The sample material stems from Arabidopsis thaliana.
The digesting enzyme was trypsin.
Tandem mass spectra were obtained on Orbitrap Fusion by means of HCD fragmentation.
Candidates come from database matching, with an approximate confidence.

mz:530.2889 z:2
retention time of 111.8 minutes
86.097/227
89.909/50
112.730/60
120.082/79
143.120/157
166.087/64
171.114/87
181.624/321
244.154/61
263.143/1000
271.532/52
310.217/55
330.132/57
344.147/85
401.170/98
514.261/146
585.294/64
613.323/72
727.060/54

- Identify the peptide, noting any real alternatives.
  AVIDDVLAPF 99%

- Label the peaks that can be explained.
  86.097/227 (imm L/I)
89.909/50 (unknown)
112.730/60 (unknown)
120.082/79 (imm F)
143.120/157 (a2)
166.087/64 (y1)
171.114/87 (b2)
181.624/321 (unknown)
244.154/61 (unknown)
263.143/1000 (y2)
271.532/52 (unknown)
310.217/55 (unknown)
330.132/57 (DDV internal)
344.147/85 (IDD internal)
401.170/98 (unknown)
514.261/146 (b5)
585.294/64 (unknown)
613.323/72 (b6)
727.060/54 (unknown)